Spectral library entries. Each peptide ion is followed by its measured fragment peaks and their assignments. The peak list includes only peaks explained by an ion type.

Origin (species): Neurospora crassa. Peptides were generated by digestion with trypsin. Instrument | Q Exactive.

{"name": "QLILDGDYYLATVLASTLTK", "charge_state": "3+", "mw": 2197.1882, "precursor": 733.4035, "msms": [[129.103, 14, "y1-H2O"], [136.076, 100, "immonium Y"], [147.113, 12, "y1"], [173.129, 12, "internal TV-CO"], [197.129, 12, "internal TL-H2O"], [201.124, 9, "internal TV"], [214.156, 12, "a2"], [215.140, 7, "internal TL"], [242.150, 13, "b2"], [248.161, 18, "y2"], [338.211, 8, "b3-NH3"], [355.235, 10, "b3"], [361.247, 9, "y3"], [401.167, 6, "internal LDGD"], [462.296, 9, "y4"], [549.326, 19, "y5"], [620.363, 27, "y6"], [737.384, 9, "b7-H2O"], [755.396, 8, "b7"], [832.516, 8, "y8"], [900.448, 10, "b8-H2O"], [918.460, 15, "b8"], [933.565, 12, "y9"], [1004.600, 11, "y10"], [1063.512, 9, "b9-H2O"], [1081.522, 12, "b9"]]}
How sure: high